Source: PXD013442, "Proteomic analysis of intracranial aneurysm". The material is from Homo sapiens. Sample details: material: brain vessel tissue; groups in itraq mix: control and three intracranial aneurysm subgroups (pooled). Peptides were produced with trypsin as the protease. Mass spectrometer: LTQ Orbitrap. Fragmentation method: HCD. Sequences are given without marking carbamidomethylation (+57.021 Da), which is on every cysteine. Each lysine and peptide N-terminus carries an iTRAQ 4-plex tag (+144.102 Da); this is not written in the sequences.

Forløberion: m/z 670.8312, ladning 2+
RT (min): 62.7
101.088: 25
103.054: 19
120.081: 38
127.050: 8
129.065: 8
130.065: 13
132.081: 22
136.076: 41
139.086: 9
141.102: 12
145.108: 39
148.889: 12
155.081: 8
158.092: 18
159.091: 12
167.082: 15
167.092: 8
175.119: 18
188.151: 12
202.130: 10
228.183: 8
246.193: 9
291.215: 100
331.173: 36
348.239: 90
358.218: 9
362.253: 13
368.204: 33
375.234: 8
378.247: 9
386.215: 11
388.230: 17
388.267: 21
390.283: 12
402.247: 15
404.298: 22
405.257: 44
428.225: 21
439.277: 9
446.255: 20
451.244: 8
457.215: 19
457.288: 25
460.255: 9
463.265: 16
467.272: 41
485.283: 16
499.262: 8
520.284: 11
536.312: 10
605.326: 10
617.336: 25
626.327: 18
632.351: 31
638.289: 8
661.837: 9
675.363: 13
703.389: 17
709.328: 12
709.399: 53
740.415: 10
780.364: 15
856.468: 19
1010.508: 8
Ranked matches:
1. ADGSYAAWLSR	90%
Modified residues: only the fixed ones
Molecular formula: C57[13C]3H89N16[15N]O18
Monoisotopic mass: 1339.6642 Da
Intensity explained: 24%
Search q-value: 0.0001
Neutral mass: 1339.648 Da
Fragment ions:
- y1, 175.119
- y3, 375.234
- y5, 632.351
- y6, 703.389
- y9, 1010.508
- b2, 331.173
- b5, 638.289
- b6, 709.328
- b7, 780.364
- y1-NH3, 158.092
- b4-H2O, 457.215
- a1, 188.151
- prec-H2O^2, 661.837
- Y immonium, 136.076
- W immonium, 159.091
- whole tag, 145.108